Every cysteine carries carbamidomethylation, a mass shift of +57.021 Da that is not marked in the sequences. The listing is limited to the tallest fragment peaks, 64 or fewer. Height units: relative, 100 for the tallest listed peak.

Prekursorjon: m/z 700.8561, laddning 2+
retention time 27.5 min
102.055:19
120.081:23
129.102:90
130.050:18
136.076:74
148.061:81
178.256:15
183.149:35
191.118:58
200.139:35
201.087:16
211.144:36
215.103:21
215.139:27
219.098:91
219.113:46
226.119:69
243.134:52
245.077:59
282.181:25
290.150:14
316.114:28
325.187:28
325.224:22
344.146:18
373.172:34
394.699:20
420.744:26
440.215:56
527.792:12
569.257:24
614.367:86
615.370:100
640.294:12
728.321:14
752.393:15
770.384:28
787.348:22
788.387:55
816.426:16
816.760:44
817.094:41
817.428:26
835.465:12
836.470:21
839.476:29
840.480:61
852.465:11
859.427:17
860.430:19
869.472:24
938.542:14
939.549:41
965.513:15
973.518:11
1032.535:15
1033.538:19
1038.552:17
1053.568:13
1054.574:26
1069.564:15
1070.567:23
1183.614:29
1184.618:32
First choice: AFAKPVPQVDEAE
Probability correct: 0.99
Next best: none found
Elemental formula: C63H97N15O21
Intensity explained: 34%
Taxon: Homo sapiens
Neutral mass: 1399.698 Da
Fragment matches: 102.06 Imm-E, 120.08 Imm-F, 130.05 y1-H2O, 148.06 y1, 191.12 a2, 201.09 y2-H2O, 219.10 y2, 219.11 b2, 290.15 b3, 316.11 DEA internal, 325.19 VPQ internal, 325.22 KPV internal, 344.15 VDE internal, 440.22 PQVD internal, 569.26 PQVDE internal, 614.37 b6, 640.29 PQVDEA internal, 787.35 y7, 839.48 b8, 938.54 b9, 1053.57 b10

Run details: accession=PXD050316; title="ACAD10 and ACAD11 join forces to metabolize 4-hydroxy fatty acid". In terms of species, the sample is from Homo sapiens. Conditions of this sample: material: cell lysate affinity pull-down; extract: anti-HA pull-down. The sample was digested using Glu-C. Setup: Orbitrap Fusion Lumos, HCD.